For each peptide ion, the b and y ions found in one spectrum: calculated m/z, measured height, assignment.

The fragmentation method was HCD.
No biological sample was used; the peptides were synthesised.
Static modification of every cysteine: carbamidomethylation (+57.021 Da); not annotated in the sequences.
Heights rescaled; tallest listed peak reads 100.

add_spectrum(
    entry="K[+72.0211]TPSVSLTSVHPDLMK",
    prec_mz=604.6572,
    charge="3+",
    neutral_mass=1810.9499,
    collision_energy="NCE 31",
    mz_values=[147.1128,278.1533,302.1711,370.6916,391.2374,399.2238,463.7419,487.2637,506.2643,514.2657,570.8077,585.3243,603.3171,605.3273,614.3237,663.8579,672.3563,707.3740,740.3760,755.9003,785.4404,806.4242,833.4294,839.4444,926.4764,1027.5240,1140.6082,1209.6473,1227.6401,1326.7086,1413.7406],
    intensity_values=[5,2,8,1,3,1,1,1,1,2,1,1,10,100,1,1,1,1,4,7,1,1,2,1,5,6,1,1,5,2,1],
    ion=["y1","y2","b2","y6(2+)","y3","b3","y8(2+)","b9(2+)","y4","y9(2+)","y10(2+)","b5","y5","b11(2+)","y11(2+)","y12(2+)","b6","y13(2+)","y6","y14(2+)","b7","y15(2+)","b15(2+)","y7","y8","y9","y10","b11","y11","y12","y13"]
)

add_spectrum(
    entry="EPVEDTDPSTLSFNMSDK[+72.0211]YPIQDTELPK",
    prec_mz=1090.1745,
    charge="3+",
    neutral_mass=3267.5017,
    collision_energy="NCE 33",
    mz_values=[147.1128,244.1656,326.1711,357.2496,520.7848,587.3399,702.3668,702.3745,786.3152,830.4254,943.5095,1040.5623,1071.4476,1184.5317,1203.6256,1605.8007],
    intensity_values=[10,52,6,9,6,15,9,9,12,19,7,100,8,7,32,11],
    ion=["y1","y2","b3","y3","y9(2+)","y5","y6","y11(2+)","b7","y7","y8","y9","b10","b11","y10","y13"]
)

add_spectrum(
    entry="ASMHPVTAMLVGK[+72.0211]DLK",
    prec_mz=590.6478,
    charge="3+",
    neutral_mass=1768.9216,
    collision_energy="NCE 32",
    mz_values=[147.1128,159.0764,260.1969,312.1521,316.6843,362.6760,366.2185,375.2238,398.1945,422.7606,427.1758,524.2286,623.2970,632.3614,724.3447,731.4298,740.9133,795.3818,806.4335,812.4153,844.5139,926.4222,975.5543,1039.5063],
    intensity_values=[31,6,24,9,1,1,13,30,10,1,24,3,7,100,5,79,1,56,5,5,25,62,4,34],
    ion=["y1","b2","y2","b6(2+)","y5(2+)","b7(2+)","y6(2+)","y3","b8(2+)","y7(2+)","b4","b5","b6","y5","b7","y6","y13(2+)","b8","y14(2+)","b15(2+)","y7","b9","y8","b10"]
)

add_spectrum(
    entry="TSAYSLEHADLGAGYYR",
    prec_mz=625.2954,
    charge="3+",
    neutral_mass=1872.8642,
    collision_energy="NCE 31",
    mz_values=[175.1190,189.0870,338.1823,400.2085,501.2456,538.2382,558.2671,561.7700,629.3042,682.8333,686.3256,687.3203,726.3493,807.8810,843.3995,914.4366,985.4738,1075.4691,1122.5327,1251.5753,1451.6914],
    intensity_values=[100,67,2,17,19,12,19,29,23,7,27,16,16,8,36,30,20,12,62,35,4],
    ion=["y1","b2","y2","y7(2+)","y3","b10(2+)","y4","y10(2+)","y5","y12(2+)","y6","b14(2+)","y13(2+)","y14(2+)","y15(2+)","y8","y9","b10","y10","y11","y13"]
)

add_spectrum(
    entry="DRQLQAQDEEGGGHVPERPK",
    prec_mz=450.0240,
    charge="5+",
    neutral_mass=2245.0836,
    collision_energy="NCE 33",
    mz_values=[147.1128,200.6006,244.1656,257.1426,272.1353,307.1751,313.6847,321.1719,345.1894,356.6905,363.2189,400.1939,400.2667,431.7483,460.2591,478.2332,488.7698,513.2780,517.2805,529.3093,581.8018,626.3621,641.3365,646.3231,703.8366,712.3737,725.4304,840.4323,862.4894,955.4592,976.5323,1033.5537,1162.5963],
    intensity_values=[4,1,4,2,11,2,7,4,4,2,1,41,5,3,3,1,4,37,29,4,14,100,20,4,12,10,18,2,2,2,1,2,1],
    ion=["y1","b3(2+)","y2","b4(2+)","b2","y8(3+)","y5(2+)","b5(2+)","y10(3+)","b6(2+)","y6(2+)","b3","y3","y7(2+)","y8(2+)","b8(2+)","y9(2+)","b4","y10(2+)","y4","y11(2+)","y5","b5","y12(2+)","y13(2+)","b6","y6","b7","y7","b8","y9","y10","y11"]
)

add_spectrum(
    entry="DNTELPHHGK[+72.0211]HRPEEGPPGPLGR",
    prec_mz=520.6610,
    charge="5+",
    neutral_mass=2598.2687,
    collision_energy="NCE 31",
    mz_values=[175.1190,221.6423,230.0771,232.1404,250.1530,298.6794,331.1248,345.2245,347.2057,401.1914,442.2773,460.1674,499.2987,596.3515,601.2834,617.2907,636.2979,643.9979,676.3488,693.4042,699.8655,714.0435,720.0069,747.8635,757.0577,796.3898,799.9235,828.4343,879.4683,896.9637,925.4324,953.9432],
    intensity_values=[20,100,30,34,1,2,12,45,5,3,92,4,85,82,3,1,36,13,18,3,2,3,1,1,2,1,1,2,2,2,2,15],
    ion=["y1","y4(2+)","b2","y2","y5(2+)","y6(2+)","b3","y3","y7(2+)","b10(3+)","y4","b4","y5","y6","b10(2+)","b15(3+)","b16(3+)","y17(3+)","y18(3+)","y7","y13(2+)","y19(3+)","b19(3+)","b12(2+)","y20(3+)","b13(2+)","y14(2+)","y15(2+)","y9","y16(2+)","b15(2+)","b16(2+)"]
)

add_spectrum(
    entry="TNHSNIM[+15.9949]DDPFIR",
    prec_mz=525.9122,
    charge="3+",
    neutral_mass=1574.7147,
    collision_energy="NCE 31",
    mz_values=[175.1190,216.0979,266.6657,288.2030,353.1568,381.6927,435.2714,440.1888,455.2104,511.7524,532.3242,554.2318,647.3511,667.3158,762.3781,814.3512,909.4135],
    intensity_values=[41,13,25,27,7,3,12,3,4,5,100,20,11,28,23,1,7],
    ion=["y1","b2","y4(2+)","y2","b3","y6(2+)","y3","b4","y7(2+)","y8(2+)","y4","b5","y5","b6","y6","b7","y7"]
)

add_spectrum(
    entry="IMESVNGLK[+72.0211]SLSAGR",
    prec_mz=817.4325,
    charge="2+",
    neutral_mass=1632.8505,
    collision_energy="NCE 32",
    mz_values=[175.1190,232.1404,245.1318,303.1775,390.2096,395.7245,452.2665,461.2065,522.7733,566.2894,590.3256,674.3178,695.3702,790.4418,844.4233,903.5258,960.5472,1044.5394,1074.5902,1131.5714,1173.6586,1244.6555,1260.6907,1389.7333],
    intensity_values=[100,13,44,3,18,2,1,5,3,7,45,18,2,29,2,13,48,2,44,6,10,11,3,1],
    ion=["y1","y2","b2","y3","y4","y7(2+)","y8(2+)","b4","b9(2+)","b10(2+)","y6","b6","y13(2+)","y7","b8","y8","y9","b9","y10","b10","y11","b11","y12","y13"]
)

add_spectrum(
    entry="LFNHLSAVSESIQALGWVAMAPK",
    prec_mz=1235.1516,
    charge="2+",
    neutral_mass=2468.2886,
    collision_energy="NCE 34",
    mz_values=[147.1128,244.1656,315.2027,446.2432,512.2616,517.2803,616.3487,625.3456,712.3777,749.3884,783.4148,802.4280,859.4495,882.4832,969.5153,1098.5579,1171.6293,1185.5898,1298.6740,1426.7325,1497.7697,1500.7880,1587.8199,1610.8536,1667.8751,1686.8883,1844.9575],
    intensity_values=[21,100,26,26,37,38,23,60,24,17,29,9,18,42,13,14,8,11,12,11,22,10,18,12,10,14,11],
    ion=["y1","y2","y3","y4","b4","y5","y6","b5","b6","b14(2+)","b7","y7","y8","b8","b9","b10","y11","b11","b12","b13","b14","y14","y15","b15","b16","y16","y18"]
)

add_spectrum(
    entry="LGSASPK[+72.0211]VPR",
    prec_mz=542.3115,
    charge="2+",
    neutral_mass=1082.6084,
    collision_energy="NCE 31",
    mz_values=[171.1128,175.1190,258.1448,272.1717,329.1819,334.7081,371.2401,378.2242,416.2140,457.2587,485.7694,513.2667,571.3562,668.4090,713.3828,755.4410,812.4512,826.4781,913.5101,970.5316],
    intensity_values=[25,11,19,25,5,29,9,15,4,1,1,1,5,100,1,45,1,16,19,29],
    ion=["b2","y1","b3","y2","b4","y5(2+)","y3","y6(2+)","b5","y8(2+)","y9(2+)","b6","y4","y5","b7","y6","b8","y7","y8","y9"]
)

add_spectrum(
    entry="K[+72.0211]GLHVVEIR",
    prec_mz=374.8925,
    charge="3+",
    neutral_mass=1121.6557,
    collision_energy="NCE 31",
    mz_values=[175.1190,254.6475,258.1448,258.6606,288.2030,304.1818,353.7159,371.2289,376.7243,417.2456,433.2664,461.7771,508.2878,516.3140,607.3562,615.3824,706.4246,752.4413,835.4672],
    intensity_values=[28,28,8,4,60,12,3,18,47,60,7,43,88,100,14,46,2,5,1],
    ion=["y1","b4(2+)","b2","y4(2+)","y2","b5(2+)","b6(2+)","b3","y6(2+)","y3","y7(2+)","y8(2+)","b4","y4","b5","y5","b6","y6","b7"]
)

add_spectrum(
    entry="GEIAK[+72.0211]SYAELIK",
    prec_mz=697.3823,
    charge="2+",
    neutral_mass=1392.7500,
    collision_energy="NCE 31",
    mz_values=[147.1128,187.0713,260.1969,300.1554,371.1925,373.2809,502.3235,512.2897,547.8082,571.3086,573.3607,604.3503,658.3406,668.8716,736.4240,823.4560,892.4411,1023.5721,1094.6093,1134.5677,1207.6932],
    intensity_values=[41,82,20,67,20,19,12,12,7,5,10,9,1,3,27,100,4,46,58,4,20],
    ion=["y1","b2","y2","b3","b4","y3","y4","y8(2+)","y9(2+)","b5","y5","y10(2+)","b6","y11(2+)","y6","y7","b8","y8","y9","b10","y10"]
)

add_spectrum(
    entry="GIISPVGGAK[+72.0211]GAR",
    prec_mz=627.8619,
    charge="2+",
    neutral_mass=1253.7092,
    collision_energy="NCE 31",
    mz_values=[171.1128,175.1190,284.1969,303.1775,371.2289,442.7511,468.2816,486.2671,503.2936,505.2875,567.3501,574.3307,631.3522,688.3737,752.4301,787.4421,884.4948,971.5269,1009.5677,1084.6110],
    intensity_values=[31,32,23,6,23,47,2,28,3,7,1,7,10,54,6,19,100,55,2,4],
    ion=["b2","y1","b3","y3","b4","y9(2+)","b5","y10(2+)","y4","b11(2+)","b6","y5","y6","y7","b9","y8","y9","y10","b11","y11"]
)

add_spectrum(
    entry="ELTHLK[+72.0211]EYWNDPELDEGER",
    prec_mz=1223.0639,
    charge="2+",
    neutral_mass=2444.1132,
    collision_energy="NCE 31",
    mz_values=[175.1190,243.1339,304.1616,361.1830,481.2405,490.2256,594.3246,605.2526,794.4407,847.3792,864.3992,923.4833,944.4319,1051.4767,1059.4589,1086.5466,1173.5018,1272.6259,1359.5812,1386.6688,1522.6445,1651.6870,1840.8752,1851.8032],
    intensity_values=[61,12,9,100,28,20,19,3,17,8,6,16,47,6,8,9,4,1,18,2,8,2,1,1],
    ion=["y1","b2","y2","y3","b4","y4","b5","y5","b6","y7","b13(2+)","b7","y8","y16(2+)","y9","b8","y10","b9","y11","b10","y12","y13","b14","y14"]
)